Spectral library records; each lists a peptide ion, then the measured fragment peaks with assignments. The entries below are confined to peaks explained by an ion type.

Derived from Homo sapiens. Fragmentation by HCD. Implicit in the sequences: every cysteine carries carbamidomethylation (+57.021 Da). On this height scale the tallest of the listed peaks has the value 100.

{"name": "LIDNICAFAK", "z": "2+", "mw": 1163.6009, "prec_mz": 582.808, "mz_values": [86.10, 199.18, 938.44, 596.29, 227.18, 120.08, 823.41, 365.22, 436.26, 218.15, 147.11, 709.37, 343.16, 1051.52, 129.10, 379.14, 230.08, 342.20, 130.09, 921.41, 456.25, 84.08, 201.12, 229.12, 232.07, 503.19, 450.18, 200.14, 88.04, 133.04, 87.06], "intensity_values": [100, 68, 38, 16, 12, 10, 8, 8, 7, 6, 6, 6, 5, 5, 4, 4, 4, 3, 3, 2, 2, 2, 2, 2, 2, 2, 2, 2, 1, 1, 1], "annotation": ["imm L/I", "a2", "y8", "y5", "b2", "imm F", "y7", "y3", "y4", "y2", "y1", "y6", "IDN internal", "y9", "y1-H2O", "CAF internal", "DN internal", "b3", "y1-NH3", "y8-NH3", "b4", "imm K-NH3", "y2-NH3", "ID internal", "CA internal", "DNIC internal", "CAFA internal", "y2-H2O", "imm D", "imm C(cam)", "imm N"]}
P(correct): 99%

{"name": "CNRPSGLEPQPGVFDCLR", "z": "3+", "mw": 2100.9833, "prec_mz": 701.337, "mz_values": [963.47, 914.41, 226.12, 482.24, 1139.53, 710.33, 886.42, 785.37, 866.42, 448.23, 809.40, 1111.53, 198.12, 672.29, 1188.58, 586.28, 457.71, 155.08, 175.12, 757.38, 506.24, 563.26, 594.80, 431.18, 254.15, 570.77, 1074.50, 516.25, 393.19, 570.26, 243.13, 897.39, 537.27, 946.44], "intensity_values": [100, 85, 35, 29, 22, 21, 19, 17, 15, 13, 8, 8, 7, 7, 7, 7, 7, 7, 6, 6, 6, 6, 5, 5, 5, 4, 4, 4, 4, 3, 3, 3, 2, 2], "annotation": ["y8", "b8", "PQ internal", "y8 2+", "b10", "y5", "a8", "b7", "y7", "y3", "y6", "a10", "PQ-CO internal", "b6", "y10", "y10-NH3 2+", "b8 2+", "PG internal", "y1", "a7", "b9 2+", "y4", "y10 2+", "b3", "PGV internal", "b10 2+ 13C", "y9-NH3", "PGVFD internal", "b7 2+", "b10 2+", "LE internal", "b8-NH3", "y9-H2O 2+", "y8-NH3"]}
P(correct): 99%

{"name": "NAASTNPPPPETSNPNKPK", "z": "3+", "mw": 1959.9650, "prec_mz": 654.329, "mz_values": [701.87, 604.82, 186.09, 244.17, 1208.63, 1305.68, 257.12, 158.09, 1111.58, 644.83, 583.35, 644.33, 240.10, 198.09, 556.29, 344.16, 212.10, 216.10, 559.25, 169.06, 195.11, 326.15, 340.20, 226.16, 147.11, 427.20, 229.13, 167.12], "intensity_values": [100, 38, 32, 24, 24, 23, 22, 18, 18, 13, 10, 10, 8, 8, 7, 7, 6, 6, 6, 6, 5, 5, 4, 4, 4, 4, 4, 2], "annotation": ["y13 2+", "y11 2+", "b2", "y2", "y11", "y12", "b3", "a2", "y10", "y12-NH3 2+", "y5", "y12-H2O 2+", "b3-NH3", "TN-H2O internal", "y10 2+", "b4", "NP internal", "TN internal", "b6", "b2-NH3", "PP internal", "b4-H2O", "PNK internal", "y2-H2O", "y1", "b5-H2O", "a3", "PP-CO internal"]}
P(correct): 99%